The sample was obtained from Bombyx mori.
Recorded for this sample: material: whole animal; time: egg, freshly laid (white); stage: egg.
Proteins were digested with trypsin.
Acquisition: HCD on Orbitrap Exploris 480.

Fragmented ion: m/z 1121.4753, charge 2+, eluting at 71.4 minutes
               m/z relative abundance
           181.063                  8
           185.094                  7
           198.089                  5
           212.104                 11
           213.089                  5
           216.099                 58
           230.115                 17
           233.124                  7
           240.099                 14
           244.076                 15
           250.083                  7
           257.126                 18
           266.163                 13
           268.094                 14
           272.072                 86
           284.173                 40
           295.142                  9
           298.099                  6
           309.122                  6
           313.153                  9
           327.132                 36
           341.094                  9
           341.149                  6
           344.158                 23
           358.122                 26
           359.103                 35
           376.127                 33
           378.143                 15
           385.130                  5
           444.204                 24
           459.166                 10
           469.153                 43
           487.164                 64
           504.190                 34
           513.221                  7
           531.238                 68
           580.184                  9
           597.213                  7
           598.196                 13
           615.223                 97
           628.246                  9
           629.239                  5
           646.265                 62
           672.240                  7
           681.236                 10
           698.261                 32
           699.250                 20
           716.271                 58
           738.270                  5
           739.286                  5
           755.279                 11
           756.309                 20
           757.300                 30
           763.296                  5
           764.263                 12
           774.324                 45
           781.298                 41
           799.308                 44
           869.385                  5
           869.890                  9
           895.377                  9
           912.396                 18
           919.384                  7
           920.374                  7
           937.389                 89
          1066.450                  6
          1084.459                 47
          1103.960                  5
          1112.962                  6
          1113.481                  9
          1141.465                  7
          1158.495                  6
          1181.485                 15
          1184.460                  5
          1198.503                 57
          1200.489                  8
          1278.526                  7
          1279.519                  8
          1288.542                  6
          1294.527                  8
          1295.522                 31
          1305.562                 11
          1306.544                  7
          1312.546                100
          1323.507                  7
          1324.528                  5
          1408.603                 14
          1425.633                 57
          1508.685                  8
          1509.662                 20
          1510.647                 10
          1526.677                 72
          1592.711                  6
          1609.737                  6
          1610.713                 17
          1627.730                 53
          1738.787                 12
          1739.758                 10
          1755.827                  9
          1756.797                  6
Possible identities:
1) [Gln->pyro-Glu]-QC[Carbamidomethyl]SQQTTLNNFYQDSC[Carbamidomethyl]HK (confidence 99%)
Mods: cyclisation to pyroglutamate on the N-terminus, carbamidomethylation on C2 and carbamidomethylation on C16
Elemental formula: C92H136N28O34S2
Explained intensity: 78%
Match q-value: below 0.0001
Observed mass: 2240.936 Da
Fragment matches:
mz,ion
198.09,internal-SQ-H2O
212.10,internal-QT-H2O
216.10,internal-SQ
230.12,internal-QT
244.08,a2
257.13,internal-QQ
266.16,y2-H2O
272.07,b2
284.17,y2
298.10,internal-C[Carbamidomethyl]H
341.09,b3-H2O
344.16,internal-SQQ
359.10,b3
385.13,internal-SC[Carbamidomethyl]H
444.20,y3
459.17,a4
469.15,b4-H2O
487.16,b4
504.19,internal-C[Carbamidomethyl]SQQ
531.24,y4
597.21,b5-H2O
598.20,b5-NH3
615.22,b5
629.24,y5-NH3
646.27,y5
698.26,b6-H2O
699.25,b6-NH3
716.27,b6
756.31,y6-H2O
757.30,y6-NH3
774.32,y6
799.31,b7-H2O
869.39,y14-H2O^2+
869.89,y14-NH3^2+
912.40,b8-H2O
919.38,y7-H2O
937.39,y7
1066.45,y8-H2O
1084.46,y8
1112.96,precursor-NH3^2+
1141.47,b10-NH3
1158.50,b10
1181.49,y9-NH3
1198.50,y9
1288.54,b11-NH3
1294.53,y10-H2O
1295.52,y10-NH3
1305.56,b11
1312.55,y10
1408.60,y11-NH3
1425.63,y11
1509.66,y12-NH3
1526.68,y12
1610.71,y13-NH3
1627.73,y13